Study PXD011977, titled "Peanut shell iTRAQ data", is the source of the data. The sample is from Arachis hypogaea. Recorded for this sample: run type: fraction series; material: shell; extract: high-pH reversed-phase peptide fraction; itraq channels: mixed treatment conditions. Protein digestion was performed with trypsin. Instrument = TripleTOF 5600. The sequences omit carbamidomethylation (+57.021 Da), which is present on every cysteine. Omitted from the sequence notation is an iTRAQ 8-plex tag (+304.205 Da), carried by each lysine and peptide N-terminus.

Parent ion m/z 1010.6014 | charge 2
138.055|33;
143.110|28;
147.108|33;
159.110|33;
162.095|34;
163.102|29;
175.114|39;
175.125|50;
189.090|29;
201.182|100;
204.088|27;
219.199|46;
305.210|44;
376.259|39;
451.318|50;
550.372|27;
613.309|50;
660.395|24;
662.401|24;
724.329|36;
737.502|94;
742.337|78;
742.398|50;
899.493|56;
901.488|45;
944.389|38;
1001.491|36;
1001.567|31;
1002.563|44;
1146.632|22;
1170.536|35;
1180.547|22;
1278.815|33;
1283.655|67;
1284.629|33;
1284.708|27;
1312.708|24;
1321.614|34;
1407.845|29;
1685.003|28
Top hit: KLIISDEYFQR
Probability correct: 0.90
Other candidates: none found
Monoisotopic mass: 2019.1614 Da
Precursor mass error: +13.3 ppm
Share of listed intensity explained: 34%
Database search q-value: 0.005
Order taken from the database: S5-D6, Y8-Q10
Marked peaks:
y1 175.114
y4 613.309
y5 742.337
y7 944.389
y10 1283.655
b1 737.502
b6 1278.815
b7 1407.845
y5-H2O 724.329
prec-H2O++ 1001.567
intact tag 305.210